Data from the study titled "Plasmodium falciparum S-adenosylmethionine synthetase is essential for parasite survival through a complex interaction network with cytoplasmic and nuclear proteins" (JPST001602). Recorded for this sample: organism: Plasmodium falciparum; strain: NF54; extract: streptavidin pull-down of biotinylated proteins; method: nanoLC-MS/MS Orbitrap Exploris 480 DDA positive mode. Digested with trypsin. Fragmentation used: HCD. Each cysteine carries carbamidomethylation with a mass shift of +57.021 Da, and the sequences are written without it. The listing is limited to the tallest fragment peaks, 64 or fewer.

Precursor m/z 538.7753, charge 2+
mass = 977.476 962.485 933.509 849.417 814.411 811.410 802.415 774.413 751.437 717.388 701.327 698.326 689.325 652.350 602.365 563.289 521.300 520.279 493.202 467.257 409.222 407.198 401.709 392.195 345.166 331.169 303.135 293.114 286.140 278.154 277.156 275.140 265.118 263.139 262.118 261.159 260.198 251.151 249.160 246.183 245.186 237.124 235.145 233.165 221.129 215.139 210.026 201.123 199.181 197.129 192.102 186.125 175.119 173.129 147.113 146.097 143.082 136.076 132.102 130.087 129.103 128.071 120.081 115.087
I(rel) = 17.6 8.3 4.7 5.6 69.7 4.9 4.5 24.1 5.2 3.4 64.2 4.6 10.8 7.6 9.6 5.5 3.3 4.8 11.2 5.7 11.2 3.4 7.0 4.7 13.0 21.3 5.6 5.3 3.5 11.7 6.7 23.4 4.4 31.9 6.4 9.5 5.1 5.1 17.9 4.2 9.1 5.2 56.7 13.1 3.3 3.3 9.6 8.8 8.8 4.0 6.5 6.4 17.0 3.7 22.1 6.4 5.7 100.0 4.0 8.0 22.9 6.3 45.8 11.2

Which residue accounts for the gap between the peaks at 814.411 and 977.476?
The residue matching the gap of 163.065 is tyrosine (Y), residue mass 163.063.

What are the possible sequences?
VYIYEFSR
Confidence: 0.99
Other possibilities: none in contention

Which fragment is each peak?
175.119,y1
409.222,y3
701.327,y5
814.411,y6
977.476,y7
263.139,b2
392.195,y3-NH3
235.145,a2
249.160,int(YI-CO)
265.118,int(YE-CO)
277.156,int(YI)
293.114,int(YE)
120.081,F immonium
136.076,Y immonium

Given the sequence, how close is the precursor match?
Calculation gives m/z 538.7742, hence an error of +2.0 ppm.

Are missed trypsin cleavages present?
No, none.

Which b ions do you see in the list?
b2.